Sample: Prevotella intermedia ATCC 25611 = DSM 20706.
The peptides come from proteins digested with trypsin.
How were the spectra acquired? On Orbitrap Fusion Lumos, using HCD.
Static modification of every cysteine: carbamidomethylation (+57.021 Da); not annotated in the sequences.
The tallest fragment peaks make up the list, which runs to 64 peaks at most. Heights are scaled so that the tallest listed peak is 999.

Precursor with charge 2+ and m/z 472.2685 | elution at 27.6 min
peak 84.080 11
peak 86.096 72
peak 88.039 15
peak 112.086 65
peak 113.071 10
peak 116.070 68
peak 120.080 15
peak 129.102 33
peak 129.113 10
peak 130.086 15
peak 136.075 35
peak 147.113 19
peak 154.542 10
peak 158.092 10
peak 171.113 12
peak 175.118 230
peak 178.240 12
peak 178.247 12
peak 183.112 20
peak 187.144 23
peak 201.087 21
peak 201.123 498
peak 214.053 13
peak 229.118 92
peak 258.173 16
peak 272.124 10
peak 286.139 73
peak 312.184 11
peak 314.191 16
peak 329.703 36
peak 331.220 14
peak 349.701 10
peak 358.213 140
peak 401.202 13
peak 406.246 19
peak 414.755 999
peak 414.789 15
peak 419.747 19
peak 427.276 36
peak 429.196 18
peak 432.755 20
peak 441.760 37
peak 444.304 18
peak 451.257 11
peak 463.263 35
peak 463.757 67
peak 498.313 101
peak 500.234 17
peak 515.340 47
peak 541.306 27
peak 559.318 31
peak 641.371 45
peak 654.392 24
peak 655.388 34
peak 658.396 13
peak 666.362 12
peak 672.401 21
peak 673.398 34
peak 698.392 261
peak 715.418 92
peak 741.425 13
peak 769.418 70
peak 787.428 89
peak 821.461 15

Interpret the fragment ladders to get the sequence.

Precursor: m/z 472.2685; charge: 2+; neutral mass: 942.522 Da.

For the y series, read from the C-terminus and start from water plus a proton (19.018):
y1 175.118: +156.100 = R
y2 331.220: +156.102 = R
y3 444.304: +113.084 = L/I
y4 515.340: +71.036 = A
y5 658.396: +143.056 = E(+14.02)
y6 715.418: +57.022 = G
Gap from the last y ion to MH+: 228.11 = perhaps D + L/I, or E + V, or M + P (order unknown)

b ions, from the N-terminus, starting at a proton (1.007):
b2 229.118: +228.111 = perhaps D + L/I, or E + V, or M + P (order unknown)
b3 286.139: +57.021 = G
b4 429.196: +143.057 = E(+14.02)
b5 500.234: +71.038 = A
b7 769.418: +269.184 = perhaps L/I + R (order unknown)
Taking water and the last b ion from MH+ leaves 156.10 = R

Combined: [gap 228.111]GE[+14.0157]ALRR. These steps give only the mass of each gap. I and L are not distinguished.

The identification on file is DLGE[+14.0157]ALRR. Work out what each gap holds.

DL weighs 228.111, for the gap of 228.111.
Calculated mass 942.525 Da; observed 942.522 Da.

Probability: 90%
What each peak is:
86.096 Imm-L/I
88.039 a1
112.086 Imm-R-NH3
129.113 Imm-R
158.092 y1-NH3
171.113 int(LG)
175.118 y1
201.087 int(GE[+14.0157])
201.123 a2
229.118 b2
258.173 y4^2
272.124 int(GE[+14.0157]A)
286.139 b3
314.191 y2-NH3
329.703 y5^2
331.220 y2
349.701 y6-NH3^2
358.213 y6^2
401.202 a4
406.246 y7-NH3^2
414.755 y7^2
427.276 y3-NH3
429.196 b4
444.304 y3
463.263 precursor-H2O^2
463.757 precursor-NH3^2
498.313 y4-NH3
500.234 b5
515.340 y4
641.371 y5-NH3
658.396 y5
698.392 y6-NH3
715.418 y6
741.425 a7
769.418 b7